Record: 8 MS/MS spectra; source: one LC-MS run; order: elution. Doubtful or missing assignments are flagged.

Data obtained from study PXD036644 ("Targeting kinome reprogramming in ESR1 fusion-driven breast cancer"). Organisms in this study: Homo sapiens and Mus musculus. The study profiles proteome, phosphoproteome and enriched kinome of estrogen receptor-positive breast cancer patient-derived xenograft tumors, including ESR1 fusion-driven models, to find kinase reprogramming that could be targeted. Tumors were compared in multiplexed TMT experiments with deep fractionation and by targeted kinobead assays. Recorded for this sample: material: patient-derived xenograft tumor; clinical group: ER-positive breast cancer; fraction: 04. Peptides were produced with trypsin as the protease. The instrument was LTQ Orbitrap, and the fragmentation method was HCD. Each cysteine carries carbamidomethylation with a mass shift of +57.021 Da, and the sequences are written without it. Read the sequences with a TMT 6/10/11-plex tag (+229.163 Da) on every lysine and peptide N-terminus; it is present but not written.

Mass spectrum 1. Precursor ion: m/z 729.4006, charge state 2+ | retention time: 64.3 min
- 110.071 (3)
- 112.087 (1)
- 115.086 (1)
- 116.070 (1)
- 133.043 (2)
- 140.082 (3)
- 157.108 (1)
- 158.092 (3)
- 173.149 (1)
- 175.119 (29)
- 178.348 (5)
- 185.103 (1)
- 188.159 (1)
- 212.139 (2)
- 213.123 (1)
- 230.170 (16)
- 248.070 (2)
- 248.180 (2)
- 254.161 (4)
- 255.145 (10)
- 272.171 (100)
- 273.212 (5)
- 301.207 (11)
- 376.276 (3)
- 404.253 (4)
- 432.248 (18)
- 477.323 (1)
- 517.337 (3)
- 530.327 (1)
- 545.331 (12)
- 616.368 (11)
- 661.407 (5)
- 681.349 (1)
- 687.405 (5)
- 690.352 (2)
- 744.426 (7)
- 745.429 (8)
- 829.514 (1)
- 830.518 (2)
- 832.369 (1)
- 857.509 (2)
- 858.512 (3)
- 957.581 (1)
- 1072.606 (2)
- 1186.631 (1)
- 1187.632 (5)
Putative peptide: AMIAAGLVDDPR, 0.99
Monoisotopic mass: 1456.7911 Da
Neutral mass: 1456.787 Da
Fragment assignments:
| m/z | ion |
|---|---|
| 112.087 | imm R-NH3 |
| 157.108 | y1-H2O |
| 158.092 | y1-NH3 |
| 175.119 | y1 |
| 230.170 | tag ion |
| 254.161 | y2-H2O |
| 255.145 | y2-NH3 |
| 272.171 | y2 |
| 273.212 | a1 |
| 301.207 | b1 |
| 404.253 | a2 |
| 432.248 | b2 |
| 517.337 | a3 |
| 545.331 | b3 |
| 616.368 | b4 |
| 687.405 | b5 |
| 744.426 | b6 |
| 829.514 | a7 |
| 857.509 | b7 |
| 1186.631 | b10 |

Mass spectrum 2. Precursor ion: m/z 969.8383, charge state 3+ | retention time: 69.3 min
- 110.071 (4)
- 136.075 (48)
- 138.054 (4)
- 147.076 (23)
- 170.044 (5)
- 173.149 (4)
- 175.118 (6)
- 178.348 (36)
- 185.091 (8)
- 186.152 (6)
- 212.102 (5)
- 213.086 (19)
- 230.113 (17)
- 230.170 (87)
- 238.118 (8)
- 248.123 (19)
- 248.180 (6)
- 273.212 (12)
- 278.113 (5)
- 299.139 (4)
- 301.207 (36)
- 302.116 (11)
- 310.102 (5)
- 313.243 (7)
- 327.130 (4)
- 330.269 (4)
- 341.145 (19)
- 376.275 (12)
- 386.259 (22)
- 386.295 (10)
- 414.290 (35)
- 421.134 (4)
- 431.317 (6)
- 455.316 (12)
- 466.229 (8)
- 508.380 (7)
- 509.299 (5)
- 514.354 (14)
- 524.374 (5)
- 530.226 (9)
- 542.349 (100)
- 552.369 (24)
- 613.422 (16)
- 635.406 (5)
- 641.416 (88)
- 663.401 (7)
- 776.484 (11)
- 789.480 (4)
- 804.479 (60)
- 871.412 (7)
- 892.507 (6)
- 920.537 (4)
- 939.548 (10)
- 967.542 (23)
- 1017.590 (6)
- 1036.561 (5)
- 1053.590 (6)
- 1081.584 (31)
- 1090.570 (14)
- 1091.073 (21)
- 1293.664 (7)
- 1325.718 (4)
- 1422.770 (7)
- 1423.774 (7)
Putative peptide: AIQVYYNPDQPPKP[+15.9949]GMIDSATQ, 0.65; AIQVYYNPDQPPKPGM[+15.9949]IDSATQ, 0.15; none of these, 0.20
Positional isomers that this scan does not fully resolve.
Neutral mass: 2906.493 Da
Fragment assignments (best match):
| m/z | ion |
|---|---|
| 136.075 | imm Y |
| 147.076 | y1 |
| 185.091 | PD-CO internal |
| 212.102 | NP internal |
| 213.086 | PD internal |
| 230.113 | y2-H2O |
| 230.170 | tag ion |
| 248.123 | y2 |
| 273.212 | a1 |
| 278.113 | YN internal |
| 301.207 | b1 |
| 302.116 | P[+15.9949]GM internal |
| 327.130 | NPD internal |
| 341.145 | PDQ internal |
| 386.295 | a2 |
| 414.290 | b2 |
| 455.316 | PK internal |
| 514.354 | a3 |
| 530.226 | P[+15.9949]GMID internal |
| 542.349 | b3 |
| 552.369 | PPK internal |
| 613.422 | a4 |
| 641.416 | b4 |
| 776.484 | a5 |
| 804.479 | b5 |
| 892.507 | PDQPPK internal |
| 939.548 | a6 |
| 967.542 | b6 |
| 1053.590 | a7 |
| 1081.584 | b7 |
| 1293.664 | b9 |

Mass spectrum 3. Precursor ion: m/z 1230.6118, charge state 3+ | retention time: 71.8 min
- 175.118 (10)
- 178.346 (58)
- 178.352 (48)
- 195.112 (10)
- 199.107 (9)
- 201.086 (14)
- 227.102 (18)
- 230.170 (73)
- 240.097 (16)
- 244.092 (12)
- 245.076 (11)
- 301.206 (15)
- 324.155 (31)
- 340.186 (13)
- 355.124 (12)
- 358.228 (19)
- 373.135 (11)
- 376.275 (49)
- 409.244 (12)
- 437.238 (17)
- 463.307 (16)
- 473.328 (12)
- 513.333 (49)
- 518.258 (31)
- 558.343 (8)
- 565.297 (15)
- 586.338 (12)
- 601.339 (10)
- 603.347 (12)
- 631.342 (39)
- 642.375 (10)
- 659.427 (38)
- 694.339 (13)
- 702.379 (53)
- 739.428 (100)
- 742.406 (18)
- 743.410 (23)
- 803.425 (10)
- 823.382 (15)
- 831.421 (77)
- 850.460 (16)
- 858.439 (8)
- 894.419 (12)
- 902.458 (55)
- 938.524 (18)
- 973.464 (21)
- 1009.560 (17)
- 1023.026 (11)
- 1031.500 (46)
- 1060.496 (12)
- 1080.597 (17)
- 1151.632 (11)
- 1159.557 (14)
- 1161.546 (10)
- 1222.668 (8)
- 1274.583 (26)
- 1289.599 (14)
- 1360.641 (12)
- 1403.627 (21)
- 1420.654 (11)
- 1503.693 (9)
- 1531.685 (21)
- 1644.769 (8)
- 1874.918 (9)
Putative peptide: QCLAEAEQDEQLPPELQEEAAAAAQPEHK selected as M+1, 0.99
Monoisotopic mass: 3687.8092 Da
Protein's organism: Homo sapiens
Neutral mass: 3688.814 Da (M+1 peak)
Fragment assignments:
| m/z | ion |
|---|---|
| 195.112 | PP internal |
| 199.107 | PE-CO internal |
| 201.086 | AE internal |
| 227.102 | PE internal |
| 230.170 | tag ion |
| 244.092 | QD internal |
| 245.076 | DE internal |
| 324.155 | PPE internal |
| 340.186 | PEL internal |
| 355.124 | EQD-H2O internal |
| 358.228 | b1 |
| 373.135 | EQD internal |
| 376.275 | y1 |
| 437.238 | LPPE internal |
| 513.333 | y2 |
| 518.258 | b2 |
| 565.297 | PPELQ internal |
| 603.347 | a3 |
| 631.342 | b3 |
| 642.375 | y3 |
| 694.339 | PPELQE internal |
| 702.379 | b4 |
| 739.428 | y4 |
| 803.425 | a5 |
| 831.421 | b5 |
| 850.460 | y5-NH3 |
| 902.458 | b6 |
| 938.524 | y6 |
| 1009.560 | y7 |
| 1023.026 | y17++ |
| 1031.500 | b7 |
| 1080.597 | y8 |
| 1151.632 | y9 |
| 1159.557 | b8 |
| 1222.668 | y10 |
| 1274.583 | b9 |
| 1403.627 | b10 |
| 1503.693 | a11 |
| 1531.685 | b11 |
| 1644.769 | b12 |

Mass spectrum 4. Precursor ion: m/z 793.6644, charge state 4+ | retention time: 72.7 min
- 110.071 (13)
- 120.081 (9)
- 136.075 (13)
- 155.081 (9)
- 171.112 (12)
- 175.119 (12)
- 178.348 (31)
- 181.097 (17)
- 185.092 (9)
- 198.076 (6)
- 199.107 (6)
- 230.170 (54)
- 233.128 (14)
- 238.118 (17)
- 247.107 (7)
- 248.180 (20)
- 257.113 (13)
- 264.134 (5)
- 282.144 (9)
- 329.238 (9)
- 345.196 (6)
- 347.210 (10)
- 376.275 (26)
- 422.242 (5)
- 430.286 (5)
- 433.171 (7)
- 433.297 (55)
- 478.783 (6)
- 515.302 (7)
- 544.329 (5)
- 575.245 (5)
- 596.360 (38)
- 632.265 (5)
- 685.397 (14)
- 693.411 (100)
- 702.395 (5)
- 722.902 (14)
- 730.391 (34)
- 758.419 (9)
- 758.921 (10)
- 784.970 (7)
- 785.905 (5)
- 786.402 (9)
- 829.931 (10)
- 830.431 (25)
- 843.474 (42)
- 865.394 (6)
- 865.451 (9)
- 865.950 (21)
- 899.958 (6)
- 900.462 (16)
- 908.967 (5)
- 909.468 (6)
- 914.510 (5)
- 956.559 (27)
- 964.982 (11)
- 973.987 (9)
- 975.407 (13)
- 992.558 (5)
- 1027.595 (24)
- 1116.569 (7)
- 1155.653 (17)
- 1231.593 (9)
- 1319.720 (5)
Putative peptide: VTNGELLAQYM[+15.9949]ADAASELGPTTPYGK, 0.65; VTNGELLAQYM[+15.9949]AEAASELGPSTPYGK, 0.35
The fragments do not clearly separate these candidates.
Neutral mass: 3170.628 Da
Fragment assignments (best match):
| m/z | ion |
|---|---|
| 136.075 | imm Y |
| 155.081 | GP internal |
| 171.112 | LG internal |
| 181.097 | PT-H2O internal |
| 199.107 | PT internal |
| 230.170 | tag ion |
| 329.238 | b1 |
| 347.210 | y4++ |
| 376.275 | y1 |
| 430.286 | b2 |
| 433.297 | y2 |
| 544.329 | b3 |
| 596.360 | y3 |
| 693.411 | y4 |
| 702.395 | a5 |
| 730.391 | b5 |
| 843.474 | b6 |
| 956.559 | b7 |
| 992.558 | y7 |
| 1027.595 | b8 |
| 1155.653 | b9 |

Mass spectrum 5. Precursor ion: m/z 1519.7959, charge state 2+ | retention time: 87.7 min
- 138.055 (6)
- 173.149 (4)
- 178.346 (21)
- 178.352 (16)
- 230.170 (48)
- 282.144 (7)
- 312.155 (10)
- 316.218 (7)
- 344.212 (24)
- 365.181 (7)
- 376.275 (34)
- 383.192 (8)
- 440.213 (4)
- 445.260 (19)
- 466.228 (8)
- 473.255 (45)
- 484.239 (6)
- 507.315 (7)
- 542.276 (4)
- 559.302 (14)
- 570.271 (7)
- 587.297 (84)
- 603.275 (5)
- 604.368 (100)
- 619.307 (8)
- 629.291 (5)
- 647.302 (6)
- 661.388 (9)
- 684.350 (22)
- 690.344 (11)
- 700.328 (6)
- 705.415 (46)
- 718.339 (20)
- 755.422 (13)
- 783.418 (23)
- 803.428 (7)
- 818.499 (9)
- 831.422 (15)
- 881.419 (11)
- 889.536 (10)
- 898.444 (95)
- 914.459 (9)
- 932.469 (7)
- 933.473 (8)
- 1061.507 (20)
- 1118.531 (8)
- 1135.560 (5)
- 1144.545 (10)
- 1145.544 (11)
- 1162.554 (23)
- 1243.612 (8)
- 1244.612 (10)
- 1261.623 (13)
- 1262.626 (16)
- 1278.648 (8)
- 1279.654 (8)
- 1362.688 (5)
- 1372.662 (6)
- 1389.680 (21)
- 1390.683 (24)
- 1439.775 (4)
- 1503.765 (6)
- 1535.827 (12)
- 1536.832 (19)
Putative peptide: NENPVDYTVQIPPSTTYAITPMK selected as M+1, 0.90; NENPVDYTVQ[+0.9840]IPPSTTYAITPMK, 0.10
The extra dalton could be deamidation or an isotope peak.
Monoisotopic mass: 3036.5884 Da
Neutral mass: 3037.577 Da (M+1 peak)
Fragment assignments (best match):
| m/z | ion |
|---|---|
| 230.170 | tag ion |
| 282.144 | PPS internal |
| 312.155 | PVD internal |
| 316.218 | a1 |
| 344.212 | b1 |
| 376.275 | y1 |
| 383.192 | PPST internal |
| 440.213 | ENPV internal |
| 445.260 | a2 |
| 473.255 | b2 |
| 484.239 | PPSTT internal |
| 507.315 | y2 |
| 559.302 | a3 |
| 570.271 | b3-NH3 |
| 587.297 | b3 |
| 604.368 | y3 |
| 647.302 | PPSTTY internal |
| 684.350 | b4 |
| 705.415 | y4 |
| 755.422 | a5 |
| 783.418 | b5 |
| 818.499 | y5 |
| 881.419 | b6-NH3 |
| 889.536 | y6 |
| 898.444 | b6 |
| 1061.507 | b7 |
| 1144.545 | b8-H2O |
| 1145.544 | b8-H2O M+1 |
| 1162.554 | b8 |
| 1243.612 | b9-H2O |
| 1244.612 | b9-H2O M+1 |
| 1261.623 | b9 |
| 1262.626 | b9 M+1 |
| 1372.662 | b10-NH3 |
| 1389.680 | b10 |
| 1390.683 | b10 M+1 |
| 1535.827 | y12 |
| 1536.832 | y12 M+1 |

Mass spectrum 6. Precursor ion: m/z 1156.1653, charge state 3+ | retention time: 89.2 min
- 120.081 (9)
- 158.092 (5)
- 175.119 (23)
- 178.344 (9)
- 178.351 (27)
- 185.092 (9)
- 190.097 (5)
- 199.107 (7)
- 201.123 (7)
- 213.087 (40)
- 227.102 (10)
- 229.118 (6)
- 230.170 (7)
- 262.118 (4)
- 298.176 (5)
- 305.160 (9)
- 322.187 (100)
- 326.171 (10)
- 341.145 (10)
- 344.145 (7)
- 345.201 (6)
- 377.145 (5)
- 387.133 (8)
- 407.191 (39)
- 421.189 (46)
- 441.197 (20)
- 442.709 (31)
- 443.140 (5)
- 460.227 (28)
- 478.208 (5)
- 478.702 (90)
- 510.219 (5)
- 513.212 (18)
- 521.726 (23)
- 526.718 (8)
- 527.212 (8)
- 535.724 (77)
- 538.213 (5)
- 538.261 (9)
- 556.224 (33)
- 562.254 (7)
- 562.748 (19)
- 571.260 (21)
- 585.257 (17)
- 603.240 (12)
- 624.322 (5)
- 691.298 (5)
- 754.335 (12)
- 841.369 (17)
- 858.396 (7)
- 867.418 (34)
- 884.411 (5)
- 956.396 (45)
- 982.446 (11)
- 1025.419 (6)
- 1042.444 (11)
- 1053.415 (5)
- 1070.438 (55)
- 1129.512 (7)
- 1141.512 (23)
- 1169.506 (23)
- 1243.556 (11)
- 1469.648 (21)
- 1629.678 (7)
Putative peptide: DDFD[-18.0106]HDNVPDIDDICPENFDISETDFR, 0.85; none of these, 0.15
Monoisotopic mass: 3465.4782 Da
Protein's organism: Mus musculus
Neutral mass: 3465.474 Da
Fragment assignments:
| m/z | ion |
|---|---|
| 120.081 | imm F |
| 158.092 | y1-NH3 |
| 175.119 | y1 |
| 185.092 | PD-CO internal |
| 199.107 | PE-CO internal |
| 201.123 | IS internal |
| 213.087 | PD internal |
| 227.102 | PE internal |
| 229.118 | DI internal |
| 230.170 | tag ion |
| 262.118 | NF internal |
| 305.160 | y2-NH3 |
| 322.187 | y2 |
| 326.171 | PDI internal |
| 341.145 | PEN internal |
| 344.145 | DID internal |
| 345.201 | b1 |
| 377.145 | NFD internal |
| 387.133 | CPE internal |
| 421.189 | b5++ |
| 441.197 | PDID internal |
| 460.227 | b2 |
| 478.702 | b6++ |
| 526.718 | b7-H2O++ |
| 527.212 | b7-NH3++ |
| 535.724 | b7++ |
| 538.261 | y4 |
| 556.224 | PDIDD internal |
| 585.257 | b8++ |
| 603.240 | PENFD internal |
| 691.298 | b10++ |
| 754.335 | y6 |
| 841.369 | b5 |
| 867.418 | y7 |
| 956.396 | b6 |
| 982.446 | y8 |
| 1042.444 | a7 |
| 1053.415 | b7-NH3 |
| 1070.438 | b7 |
| 1129.512 | y9 |
| 1141.512 | a8 |
| 1169.506 | b8 |
| 1243.556 | y10 |
| 1469.648 | y12 |
| 1629.678 | y13 |

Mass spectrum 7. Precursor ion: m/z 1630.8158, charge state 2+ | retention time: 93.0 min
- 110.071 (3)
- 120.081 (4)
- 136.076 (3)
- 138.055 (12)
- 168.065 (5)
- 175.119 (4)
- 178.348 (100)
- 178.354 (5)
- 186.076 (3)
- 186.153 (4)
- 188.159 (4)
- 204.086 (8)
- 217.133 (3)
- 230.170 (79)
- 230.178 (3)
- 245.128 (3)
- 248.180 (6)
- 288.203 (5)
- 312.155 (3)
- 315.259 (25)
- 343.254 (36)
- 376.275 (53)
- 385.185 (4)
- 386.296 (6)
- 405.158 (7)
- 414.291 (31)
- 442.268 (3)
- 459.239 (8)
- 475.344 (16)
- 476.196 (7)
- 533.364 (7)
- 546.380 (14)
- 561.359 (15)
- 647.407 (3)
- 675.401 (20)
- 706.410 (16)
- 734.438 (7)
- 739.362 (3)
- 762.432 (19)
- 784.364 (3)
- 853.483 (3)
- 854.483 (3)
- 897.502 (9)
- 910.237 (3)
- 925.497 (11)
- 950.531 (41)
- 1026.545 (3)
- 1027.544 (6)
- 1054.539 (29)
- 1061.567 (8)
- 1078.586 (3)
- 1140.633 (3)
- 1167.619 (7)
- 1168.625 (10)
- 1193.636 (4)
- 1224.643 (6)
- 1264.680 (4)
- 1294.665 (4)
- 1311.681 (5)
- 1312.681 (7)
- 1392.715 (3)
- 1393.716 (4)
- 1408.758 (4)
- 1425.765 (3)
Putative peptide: IAFNSYELGSLQAEDEANQPFCAVK selected as M+1, 0.75; IAFNSYELGSLQAEDEAN[+0.9840]QPFCAVK, 0.10; none of these, 0.15
The extra dalton could be deamidation or an isotope peak.
Protein's organism: Homo sapiens
Neutral mass: 3259.617 Da (M+1 peak)
Fragment assignments (best match):
| m/z | ion |
|---|---|
| 120.081 | imm F |
| 136.076 | imm Y |
| 217.133 | PF-CO internal |
| 230.170 | tag ion |
| 245.128 | PF internal |
| 315.259 | a1 |
| 343.254 | b1 |
| 376.275 | y1 |
| 386.296 | a2 |
| 405.158 | PFC internal |
| 414.291 | b2 |
| 475.344 | y2 |
| 476.196 | PFCA internal |
| 533.364 | a3 |
| 546.380 | y3 |
| 561.359 | b3 |
| 647.407 | a4 |
| 675.401 | b4 |
| 706.410 | y4 |
| 734.438 | a5 |
| 762.432 | b5 |
| 853.483 | y5 |
| 854.483 | y5 M+1 |
| 897.502 | a6 |
| 925.497 | b6 |
| 950.531 | y6 |
| 1026.545 | a7 |
| 1027.544 | a7 M+1 |
| 1054.539 | b7 |
| 1061.567 | y7-NH3 |
| 1078.586 | y7 |
| 1167.619 | b8 |
| 1168.625 | b8 M+1 |
| 1224.643 | b9 |
| 1311.681 | b10 |
| 1312.681 | b10 M+1 |
| 1392.715 | y10 |
| 1393.716 | y10 M+1 |

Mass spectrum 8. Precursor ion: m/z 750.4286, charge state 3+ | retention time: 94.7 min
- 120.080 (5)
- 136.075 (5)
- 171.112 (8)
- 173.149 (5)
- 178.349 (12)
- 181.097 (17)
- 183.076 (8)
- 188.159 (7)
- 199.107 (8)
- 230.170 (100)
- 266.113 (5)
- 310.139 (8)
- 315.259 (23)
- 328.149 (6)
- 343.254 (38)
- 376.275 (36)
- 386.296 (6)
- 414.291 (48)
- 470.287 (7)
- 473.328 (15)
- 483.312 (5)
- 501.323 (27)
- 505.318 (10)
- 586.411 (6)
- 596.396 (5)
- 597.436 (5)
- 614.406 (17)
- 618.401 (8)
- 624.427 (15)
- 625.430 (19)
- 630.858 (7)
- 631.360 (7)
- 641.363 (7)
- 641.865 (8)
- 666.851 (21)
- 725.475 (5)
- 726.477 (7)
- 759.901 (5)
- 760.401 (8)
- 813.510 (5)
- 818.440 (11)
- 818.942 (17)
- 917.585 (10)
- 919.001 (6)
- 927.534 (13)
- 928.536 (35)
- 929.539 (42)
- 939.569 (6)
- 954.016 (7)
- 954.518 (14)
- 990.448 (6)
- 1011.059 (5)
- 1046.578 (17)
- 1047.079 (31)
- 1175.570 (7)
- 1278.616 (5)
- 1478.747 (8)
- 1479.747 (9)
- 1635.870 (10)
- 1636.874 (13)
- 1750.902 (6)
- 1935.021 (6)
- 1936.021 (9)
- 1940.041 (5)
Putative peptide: IASLPQEVQDVSLLEK plus a sodium ion in place of a proton (+21.982 Da), site not determined, 0.90
Neutral mass: 2248.264 Da
Fragment assignments:
| m/z | ion |
|---|---|
| 230.170 | tag ion |
| 315.259 | a1 |
| 343.254 | b1 |
| 376.275 | y1 |
| 386.296 | a2 |
| 414.291 | b2 |
| 473.328 | a3 |
| 483.312 | b3-H2O |
| 501.323 | b3 |
| 505.318 | y2 |
| 586.411 | a4 |
| 596.396 | b4-H2O |
| 614.406 | b4 |
| 618.401 | y3 |
| 641.363 | y9++ |
| 641.865 | y9++ M+1 |
| 818.440 | y12++ |
| 818.942 | y12++ M+1 |
| 917.585 | y6 |
| 954.016 | y15++ |
| 954.518 | y15++ M+1 |
| 1635.870 | y12 |
| 1636.874 | y12 M+1 |